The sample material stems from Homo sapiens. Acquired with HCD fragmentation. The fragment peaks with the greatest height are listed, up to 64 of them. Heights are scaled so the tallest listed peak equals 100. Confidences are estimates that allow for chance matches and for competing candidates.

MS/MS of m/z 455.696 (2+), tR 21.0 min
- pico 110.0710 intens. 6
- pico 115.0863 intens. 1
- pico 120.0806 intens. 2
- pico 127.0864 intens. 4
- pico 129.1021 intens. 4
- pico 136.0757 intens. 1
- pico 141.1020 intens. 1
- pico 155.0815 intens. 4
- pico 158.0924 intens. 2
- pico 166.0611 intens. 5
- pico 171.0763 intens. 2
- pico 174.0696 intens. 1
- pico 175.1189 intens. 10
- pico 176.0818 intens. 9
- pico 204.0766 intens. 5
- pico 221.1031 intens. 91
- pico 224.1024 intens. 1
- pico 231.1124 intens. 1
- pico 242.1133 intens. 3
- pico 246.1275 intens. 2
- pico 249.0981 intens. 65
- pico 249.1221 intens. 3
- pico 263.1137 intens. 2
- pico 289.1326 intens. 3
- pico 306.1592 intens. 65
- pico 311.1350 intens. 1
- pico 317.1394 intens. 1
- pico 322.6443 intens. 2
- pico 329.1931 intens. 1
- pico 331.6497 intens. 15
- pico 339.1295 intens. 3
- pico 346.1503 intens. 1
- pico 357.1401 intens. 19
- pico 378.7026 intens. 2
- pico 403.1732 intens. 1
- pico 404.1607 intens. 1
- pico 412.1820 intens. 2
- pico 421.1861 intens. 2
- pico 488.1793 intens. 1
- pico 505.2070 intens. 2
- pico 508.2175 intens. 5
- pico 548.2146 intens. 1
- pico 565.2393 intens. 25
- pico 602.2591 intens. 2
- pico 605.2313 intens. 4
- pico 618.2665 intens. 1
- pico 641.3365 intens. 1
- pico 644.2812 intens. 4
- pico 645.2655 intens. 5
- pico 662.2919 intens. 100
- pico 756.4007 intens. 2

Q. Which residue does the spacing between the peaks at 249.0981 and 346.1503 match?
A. The gap is 97.0522, which matches proline (P), residue mass 97.0528.

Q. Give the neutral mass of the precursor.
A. Using (m/z − 1.00728) × 2, the mass is 909.377 Da.

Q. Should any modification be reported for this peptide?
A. Yes. Modification list: cyclisation to pyroglutamate on the N-terminus.

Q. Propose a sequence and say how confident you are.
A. (-17.03)-QHPGSDMR
Match confidence: 0.99

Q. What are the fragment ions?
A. 662.29 (y6), 221.10 (a2), 249.10 (b2), 306.16 (y2), 565.24 (y5), 357.14 (internal PGSD), 331.65 (y6^2), 175.12 (y1), 110.07 (immonium H), 645.27 (y6-NH3), 508.22 (y4), 605.23 (b6), 127.09 (internal PG-CO), 155.08 (internal PG), 644.28 (y6-H2O), 289.13 (y2-NH3), 242.11 (internal PGS), 158.09 (y1-NH3), 421.19 (y3), 322.64 (y6-H2O^2), 403.17 (b4), 346.15 (b3), 488.18 (internal PGSDM), 404.16 (y3-NH3), 224.10 (internal PGS-H2O), 548.21 (y5-NH3)